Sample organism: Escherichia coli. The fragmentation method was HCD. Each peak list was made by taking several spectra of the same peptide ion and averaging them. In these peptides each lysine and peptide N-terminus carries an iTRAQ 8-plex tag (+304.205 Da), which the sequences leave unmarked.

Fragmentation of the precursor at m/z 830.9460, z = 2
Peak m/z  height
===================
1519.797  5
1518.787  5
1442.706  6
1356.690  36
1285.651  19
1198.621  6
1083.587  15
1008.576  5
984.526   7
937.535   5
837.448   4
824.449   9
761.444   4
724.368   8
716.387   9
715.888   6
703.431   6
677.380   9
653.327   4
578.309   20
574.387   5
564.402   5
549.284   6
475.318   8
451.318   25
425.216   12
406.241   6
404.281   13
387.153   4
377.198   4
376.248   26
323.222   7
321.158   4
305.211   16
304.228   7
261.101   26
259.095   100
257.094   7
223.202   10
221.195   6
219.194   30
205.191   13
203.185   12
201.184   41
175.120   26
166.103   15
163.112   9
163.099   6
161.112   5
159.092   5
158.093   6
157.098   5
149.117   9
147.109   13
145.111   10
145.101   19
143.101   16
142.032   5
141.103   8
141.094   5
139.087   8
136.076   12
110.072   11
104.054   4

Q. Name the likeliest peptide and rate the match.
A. ASDVFLAVESYR (prob. 99%)

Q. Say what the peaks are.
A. b1 376.248, y1 175.120, b3 578.309, y11 1285.651, cleaved tag 305.211, y9 1083.587, imm Y 136.076, y3 425.216, b5 824.449, b4 677.380, y6 724.368, y8 984.526, y10 1198.621, y1-NH3 158.093, b6 937.535, b7 1008.576, y5 653.327, y2-NH3 321.158, y7 837.448

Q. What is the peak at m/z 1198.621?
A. m/z 1198.621 is y10: the last 10 residues (DVFLAVESYR), charge 1+.

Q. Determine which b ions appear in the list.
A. b1, b3, b4, b5, b6 and b7.

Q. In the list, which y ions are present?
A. y1, y3, y5, y6, y7, y8, y9, y10 and y11.